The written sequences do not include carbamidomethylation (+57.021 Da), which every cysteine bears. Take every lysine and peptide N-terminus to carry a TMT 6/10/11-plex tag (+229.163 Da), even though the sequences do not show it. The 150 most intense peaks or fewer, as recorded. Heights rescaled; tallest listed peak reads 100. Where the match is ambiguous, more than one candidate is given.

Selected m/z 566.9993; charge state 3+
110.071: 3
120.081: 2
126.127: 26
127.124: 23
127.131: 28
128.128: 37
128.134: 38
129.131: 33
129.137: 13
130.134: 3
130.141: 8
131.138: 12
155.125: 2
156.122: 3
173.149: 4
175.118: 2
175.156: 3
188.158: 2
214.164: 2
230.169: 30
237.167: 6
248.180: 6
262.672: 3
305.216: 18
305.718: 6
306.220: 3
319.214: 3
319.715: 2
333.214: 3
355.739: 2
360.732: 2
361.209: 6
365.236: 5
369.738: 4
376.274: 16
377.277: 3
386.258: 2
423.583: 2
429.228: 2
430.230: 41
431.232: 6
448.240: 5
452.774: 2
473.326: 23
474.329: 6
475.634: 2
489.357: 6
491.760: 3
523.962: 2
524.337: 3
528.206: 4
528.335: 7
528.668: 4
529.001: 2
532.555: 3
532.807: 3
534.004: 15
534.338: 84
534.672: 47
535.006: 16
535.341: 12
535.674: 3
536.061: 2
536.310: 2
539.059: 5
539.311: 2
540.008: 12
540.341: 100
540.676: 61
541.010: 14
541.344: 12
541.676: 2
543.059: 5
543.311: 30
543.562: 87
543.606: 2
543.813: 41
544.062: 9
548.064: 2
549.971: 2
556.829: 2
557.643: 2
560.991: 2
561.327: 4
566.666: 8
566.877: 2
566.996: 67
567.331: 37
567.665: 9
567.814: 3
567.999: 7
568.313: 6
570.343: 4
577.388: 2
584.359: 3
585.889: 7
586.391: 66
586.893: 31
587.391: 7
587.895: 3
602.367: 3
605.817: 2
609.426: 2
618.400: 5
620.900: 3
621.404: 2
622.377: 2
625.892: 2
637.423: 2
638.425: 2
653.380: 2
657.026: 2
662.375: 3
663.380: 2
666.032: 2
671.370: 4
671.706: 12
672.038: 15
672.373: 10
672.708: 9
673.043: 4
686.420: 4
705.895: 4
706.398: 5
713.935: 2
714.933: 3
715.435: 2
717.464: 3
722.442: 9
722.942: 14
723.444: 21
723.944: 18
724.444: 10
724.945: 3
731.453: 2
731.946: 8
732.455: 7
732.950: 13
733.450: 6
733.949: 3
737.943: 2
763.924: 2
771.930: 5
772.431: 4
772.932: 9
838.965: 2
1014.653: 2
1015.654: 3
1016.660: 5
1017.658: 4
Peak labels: 376.27 -> y(1) | 489.36 -> y(2) | 618.40 -> y(3) | 717.46 -> y(4) | 586.39 -> y(6)(2+) | 361.21 -> b(1) | 528.21 -> b(2) | 491.76 -> b(4)(2+) | 605.82 -> b(6)(2+) | 577.39 -> y(6)-H2O(2+) | 620.90 -> y(7)-H3PO4(2+) | 430.23 -> b(2)-H3PO4 | 556.83 -> b(6)-H3PO4(2+) | 333.21 -> a(1) | 534.34 -> precursor-H3PO4(3+) | 560.99 -> precursor-H2O(3+) | 567.00 -> precursor(3+) | 230.17 -> tag ion | 126.13 -> reporter ion | 127.12 -> reporter ion | 127.13 -> reporter ion | 128.13 -> reporter ion | 128.13 -> reporter ion | 129.13 -> reporter ion | 129.14 -> reporter ion | 130.13 -> reporter ion | 130.14 -> reporter ion | 131.14 -> reporter ion | 377.28 -> y(1)+i | 431.23 -> b(2)-H3PO4+i | 534.67 -> precursor-H3PO4(3+)+i | 535.01 -> precursor-H3PO4(3+)+2i | 535.34 -> precursor-H3PO4(3+)+3i | 561.33 -> precursor-H2O(3+)+i | 567.33 -> precursor(3+)+i | 567.67 -> precursor(3+)+2i | 568.00 -> precursor(3+)+3i | 586.89 -> y(6)(2+)+i | 587.39 -> y(6)(2+)+2i | 587.90 -> y(6)(2+)+3i | 621.40 -> y(7)-H3PO4(2+)+i
Proposed sequence: MS[Phospho]PKVELK
Reliability: 99%
Mods: phosphorylation on S2 | Formula: C65[13C]12H135N13[15N]3O21PS | Theoretical neutral mass: 1697.9760 Da | Error: +0.1 ppm | Cleavages seen: 6 of 7 | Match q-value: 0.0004 | Protein match: Protein cordon-bleu (cobl, E7F568) | Position in protein: 298-305 | Species: Danio rerio | Neutral mass: 1697.976 Da

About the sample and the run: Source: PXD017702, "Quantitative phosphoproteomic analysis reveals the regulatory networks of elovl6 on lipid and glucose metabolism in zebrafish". Taxonomy: Danio rerio. Sample conditions: material: liver; extract: IMAC phosphopeptide enrichment; tmt mix: wild type and elovl6 knockout livers. For digestion, trypsin was used. Acquisition: HCD on Q Exactive Plus.